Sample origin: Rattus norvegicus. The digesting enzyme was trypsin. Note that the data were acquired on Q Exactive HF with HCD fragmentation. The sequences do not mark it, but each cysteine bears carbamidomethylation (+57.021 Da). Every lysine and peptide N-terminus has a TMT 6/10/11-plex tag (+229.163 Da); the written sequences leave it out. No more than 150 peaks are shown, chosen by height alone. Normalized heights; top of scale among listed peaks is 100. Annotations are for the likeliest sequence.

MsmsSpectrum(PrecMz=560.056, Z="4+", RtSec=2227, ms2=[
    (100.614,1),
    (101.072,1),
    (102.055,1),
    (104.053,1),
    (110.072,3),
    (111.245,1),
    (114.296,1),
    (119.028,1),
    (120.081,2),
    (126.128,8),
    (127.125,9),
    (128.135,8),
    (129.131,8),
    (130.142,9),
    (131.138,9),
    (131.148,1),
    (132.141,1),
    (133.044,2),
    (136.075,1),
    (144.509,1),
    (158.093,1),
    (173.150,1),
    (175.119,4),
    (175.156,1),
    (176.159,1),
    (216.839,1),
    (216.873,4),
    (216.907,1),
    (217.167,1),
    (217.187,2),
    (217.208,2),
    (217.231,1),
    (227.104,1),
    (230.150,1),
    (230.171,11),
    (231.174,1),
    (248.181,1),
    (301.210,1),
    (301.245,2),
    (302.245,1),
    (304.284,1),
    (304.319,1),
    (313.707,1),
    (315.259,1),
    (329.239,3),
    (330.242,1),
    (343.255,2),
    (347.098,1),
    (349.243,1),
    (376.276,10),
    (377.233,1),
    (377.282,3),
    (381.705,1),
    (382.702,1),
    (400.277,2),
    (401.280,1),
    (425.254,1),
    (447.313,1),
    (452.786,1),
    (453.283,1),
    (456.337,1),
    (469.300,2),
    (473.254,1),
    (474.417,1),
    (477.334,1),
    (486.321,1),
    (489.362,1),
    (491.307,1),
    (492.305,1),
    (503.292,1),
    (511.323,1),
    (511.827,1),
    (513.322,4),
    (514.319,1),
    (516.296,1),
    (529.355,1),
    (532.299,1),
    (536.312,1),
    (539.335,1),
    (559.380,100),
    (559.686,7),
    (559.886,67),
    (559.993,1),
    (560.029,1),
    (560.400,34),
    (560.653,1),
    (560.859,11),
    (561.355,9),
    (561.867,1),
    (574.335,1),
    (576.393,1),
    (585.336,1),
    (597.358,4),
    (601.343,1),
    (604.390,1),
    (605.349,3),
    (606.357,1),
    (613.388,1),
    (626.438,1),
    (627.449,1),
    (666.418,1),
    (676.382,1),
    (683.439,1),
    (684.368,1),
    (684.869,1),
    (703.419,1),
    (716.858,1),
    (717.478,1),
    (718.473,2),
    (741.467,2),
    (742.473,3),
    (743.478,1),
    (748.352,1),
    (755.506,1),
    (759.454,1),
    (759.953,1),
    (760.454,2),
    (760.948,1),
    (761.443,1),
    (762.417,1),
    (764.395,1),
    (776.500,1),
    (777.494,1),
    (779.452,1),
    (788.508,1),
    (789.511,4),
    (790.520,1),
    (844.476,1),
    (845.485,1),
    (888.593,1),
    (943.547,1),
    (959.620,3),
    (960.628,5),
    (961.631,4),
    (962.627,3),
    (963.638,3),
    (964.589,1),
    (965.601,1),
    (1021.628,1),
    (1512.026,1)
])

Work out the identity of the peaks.
376.28 = y(1), 313.71 = y(3)^2, 683.44 = y(4), 1021.63 = y(7), 511.32 = y(7)^2, 684.37 = y(10)^2, 764.40 = y(11)^2, 301.21 = b(1), 469.30 = b(3), 597.36 = b(4), 666.42 = y(4)-NH3, 101.07 = imm. Q, 102.06 = imm. E, 110.07 = imm. H, 133.04 = imm. C(cam), 230.17 = whole tag, 126.13 = reporter ion, 127.13 = reporter ion, 128.14 = reporter ion, 129.13 = reporter ion, 130.14 = reporter ion, 131.14 = reporter ion, 131.15 = reporter ion, 132.14 = reporter ion+i, 231.17 = whole tag+i, 377.28 = y(1)+i, 511.83 = y(7)^2+i, 684.87 = y(10)^2+i

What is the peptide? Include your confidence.
APAQLCEGCPLQGLHK (confidence 0.98)